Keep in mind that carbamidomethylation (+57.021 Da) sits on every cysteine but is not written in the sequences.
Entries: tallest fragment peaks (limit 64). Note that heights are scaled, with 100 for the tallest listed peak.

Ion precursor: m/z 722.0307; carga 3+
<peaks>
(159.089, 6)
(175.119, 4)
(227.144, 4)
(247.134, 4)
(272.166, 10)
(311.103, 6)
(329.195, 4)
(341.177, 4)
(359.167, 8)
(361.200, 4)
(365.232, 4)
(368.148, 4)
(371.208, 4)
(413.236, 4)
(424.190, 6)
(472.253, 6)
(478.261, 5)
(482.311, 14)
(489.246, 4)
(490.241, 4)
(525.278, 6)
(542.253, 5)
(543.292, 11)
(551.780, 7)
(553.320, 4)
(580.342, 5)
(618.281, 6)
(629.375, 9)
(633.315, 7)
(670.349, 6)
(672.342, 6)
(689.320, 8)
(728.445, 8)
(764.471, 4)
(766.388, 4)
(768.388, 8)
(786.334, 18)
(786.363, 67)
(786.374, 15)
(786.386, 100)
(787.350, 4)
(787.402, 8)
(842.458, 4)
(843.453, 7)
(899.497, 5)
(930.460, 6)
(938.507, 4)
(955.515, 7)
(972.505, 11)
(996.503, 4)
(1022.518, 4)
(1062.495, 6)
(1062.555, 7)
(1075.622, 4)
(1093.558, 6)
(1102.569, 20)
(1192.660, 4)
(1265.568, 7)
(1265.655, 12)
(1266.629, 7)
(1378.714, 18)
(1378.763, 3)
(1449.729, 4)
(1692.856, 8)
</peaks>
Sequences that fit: {"TAWLAEGLLM[+15.9949]YLPAEAQDR": "firm"}
Formula: C97H150N24O30S
Theoretical neutral mass: 2163.0670 Da
Precursor error: +1.5 ppm
Matched intensity: 26%
Neutral mass: 2163.070 Da
Stretches of unproven order: T1-A2, G7-L9, Y11-L12, A16-D18
Assignments:
  159.089 immonium W
  175.119 y1
  359.167 b3
  371.208 int. AWL
  413.236 int. EGLL
  424.190 int. LM[+15.9949]Y
  472.253 b4
  489.246 y4
  525.278 b5-H2O
  543.292 b5
  618.281 y5
  672.342 b6
  689.320 y6
  786.374 y7
  955.515 b9
  996.503 y17++
  1102.569 b10
  1378.714 b12
  1692.856 y15

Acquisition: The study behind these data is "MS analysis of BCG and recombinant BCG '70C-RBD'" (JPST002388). Recorded for this sample: organism: Mycobacterium bovis BCG; medium: Sauton medium; extract: SDS-PAGE gel band, in-gel trypsin digest. The enzyme used for digestion was trypsin. The instrument in this experiment was TripleTOF 5600.